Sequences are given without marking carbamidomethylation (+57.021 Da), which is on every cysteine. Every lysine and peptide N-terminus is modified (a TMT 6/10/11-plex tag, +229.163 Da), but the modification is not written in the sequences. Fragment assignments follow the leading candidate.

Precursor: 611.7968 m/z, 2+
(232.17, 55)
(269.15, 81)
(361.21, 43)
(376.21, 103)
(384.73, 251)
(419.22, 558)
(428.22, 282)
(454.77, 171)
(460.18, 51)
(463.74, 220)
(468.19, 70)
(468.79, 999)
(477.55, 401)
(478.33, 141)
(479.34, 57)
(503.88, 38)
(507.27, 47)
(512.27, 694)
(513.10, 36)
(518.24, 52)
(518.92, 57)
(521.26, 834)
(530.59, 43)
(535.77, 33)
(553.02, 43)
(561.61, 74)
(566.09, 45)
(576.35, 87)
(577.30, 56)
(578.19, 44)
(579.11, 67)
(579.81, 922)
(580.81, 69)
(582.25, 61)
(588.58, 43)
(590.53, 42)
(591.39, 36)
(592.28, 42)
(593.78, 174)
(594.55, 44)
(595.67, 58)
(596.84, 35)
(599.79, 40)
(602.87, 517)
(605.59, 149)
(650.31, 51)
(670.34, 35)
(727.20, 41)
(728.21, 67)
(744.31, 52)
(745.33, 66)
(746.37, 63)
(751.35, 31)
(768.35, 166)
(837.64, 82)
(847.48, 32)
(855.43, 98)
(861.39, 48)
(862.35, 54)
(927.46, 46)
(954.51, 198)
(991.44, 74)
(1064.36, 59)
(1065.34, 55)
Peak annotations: 269.15 y2 +SY, 468.19 b2 +TH, 582.25 b3 +N, 768.35 b5 +GE, 384.73 b5 2+, 855.43 b6 +S, 428.22 b6 2+, 954.51 b7 +V, 521.26 b8 2+ +S, 751.35 b5-NH3, 602.87 parent-H2O 2+
Assignment: THNGESVSY (95%)
Modifications: only the fixed ones
Elemental formula: C49[13C]4H80N13[15N]O19
Error: -3.1 ppm
Explained intensity: 28%
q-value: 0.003
Order not shown by the fragments: T1-H2, G4-E5

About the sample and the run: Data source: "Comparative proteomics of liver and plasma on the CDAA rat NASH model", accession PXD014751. Origin (species): Rattus norvegicus. Conditions of this sample: strain: Han Wistar (RjHan:WI); time: 12 weeks on diet; diet: CDAA and CSAA animals mixed in one TMT plex. Protease: trypsin. Instrument and fragmentation method: Orbitrap Fusion Lumos, CID. The fragment scans are low resolution (about ±0.5 m/z).